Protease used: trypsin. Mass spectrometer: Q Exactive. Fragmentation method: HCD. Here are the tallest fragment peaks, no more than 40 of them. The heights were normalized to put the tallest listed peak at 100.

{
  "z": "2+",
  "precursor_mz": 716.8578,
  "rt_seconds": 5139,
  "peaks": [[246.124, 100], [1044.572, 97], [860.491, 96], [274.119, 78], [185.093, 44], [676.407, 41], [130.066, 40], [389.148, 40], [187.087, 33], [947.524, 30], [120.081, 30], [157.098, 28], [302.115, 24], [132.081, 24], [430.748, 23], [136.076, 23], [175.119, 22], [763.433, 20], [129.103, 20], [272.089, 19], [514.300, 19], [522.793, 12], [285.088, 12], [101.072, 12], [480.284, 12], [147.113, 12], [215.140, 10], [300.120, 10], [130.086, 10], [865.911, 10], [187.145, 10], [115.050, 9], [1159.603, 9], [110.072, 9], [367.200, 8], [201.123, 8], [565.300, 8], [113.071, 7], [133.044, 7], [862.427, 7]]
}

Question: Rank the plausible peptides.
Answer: SWDPSPSPVLGYK [99%]

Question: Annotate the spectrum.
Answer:
129.103  y1-H2O
130.086  y1-NH3
136.076  Y immonium
147.113  y1
157.098  int(PS-CO)
185.093  int(PS)
246.124  a2
274.119  b2
300.120  int(DPS)
302.115  int(WD)
367.200  y3
389.148  b3
430.748  y8++
480.284  y4
522.793  y10++
565.300  int(PSPSPV)
676.407  y6
763.433  y7
860.491  y8
947.524  y9
1044.572  y10
1159.603  y11

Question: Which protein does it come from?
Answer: Collagen alpha-1(XII) chain (COL12A1, Q99715), residues 2135 to 2147.

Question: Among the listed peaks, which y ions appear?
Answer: y1, y3, y4, y6, y7, y8, y9, y10 and y11.